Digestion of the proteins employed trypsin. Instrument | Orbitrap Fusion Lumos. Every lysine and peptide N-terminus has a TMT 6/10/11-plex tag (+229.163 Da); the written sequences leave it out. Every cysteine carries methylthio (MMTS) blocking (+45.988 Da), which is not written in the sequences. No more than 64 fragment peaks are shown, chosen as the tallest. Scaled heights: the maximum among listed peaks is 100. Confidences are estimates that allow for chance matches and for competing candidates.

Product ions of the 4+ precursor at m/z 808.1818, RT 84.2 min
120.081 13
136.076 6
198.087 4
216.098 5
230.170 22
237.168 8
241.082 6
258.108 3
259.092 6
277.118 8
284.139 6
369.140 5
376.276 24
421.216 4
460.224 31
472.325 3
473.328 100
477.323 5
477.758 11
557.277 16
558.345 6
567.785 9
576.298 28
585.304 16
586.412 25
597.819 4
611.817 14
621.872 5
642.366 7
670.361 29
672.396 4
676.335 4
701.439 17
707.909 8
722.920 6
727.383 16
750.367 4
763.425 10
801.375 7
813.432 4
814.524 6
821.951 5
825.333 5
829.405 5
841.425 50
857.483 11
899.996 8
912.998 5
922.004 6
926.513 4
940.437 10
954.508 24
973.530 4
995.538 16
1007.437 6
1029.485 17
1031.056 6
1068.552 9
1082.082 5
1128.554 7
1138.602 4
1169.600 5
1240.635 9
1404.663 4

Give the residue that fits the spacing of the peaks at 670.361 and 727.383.
The distance between the peaks is 57.022, which fits the residue mass of glycine (G), 57.021.

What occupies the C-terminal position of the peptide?
Lysine [K].

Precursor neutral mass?
It is 3228.698 Da, since (m/z − 1.00728) × 4 gives that value.

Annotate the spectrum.
immonium F 120.081, immonium Y 136.076, NT-H2O internal 198.087, NT internal 216.098, tag ion 230.170, y2++ 237.168, FE internal 277.118, y1 376.276, b2 460.224, y2 473.328, b3 557.277, AEK internal 558.345, y3 586.412, a4 642.366, b4 670.361, y4 701.439, y7++ 707.909, b5 727.383, y8-H2O++ 763.425, AEKY(+79.97) internal 801.375, a6 813.432, y5 814.524, KY(+79.97)LD internal 829.405, b6 841.425, y10++ 857.483, y11-H2O++ 912.998, y11++ 922.004, a7 926.513, b7 954.508, y12++ 995.538, y13++ 1031.056, b8 1068.552, y15++ 1138.602, b9 1169.600, b10 1240.635

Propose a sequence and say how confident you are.
  DDPIGNLNTAFEVAEKY(+79.97)LDIPK | 0.99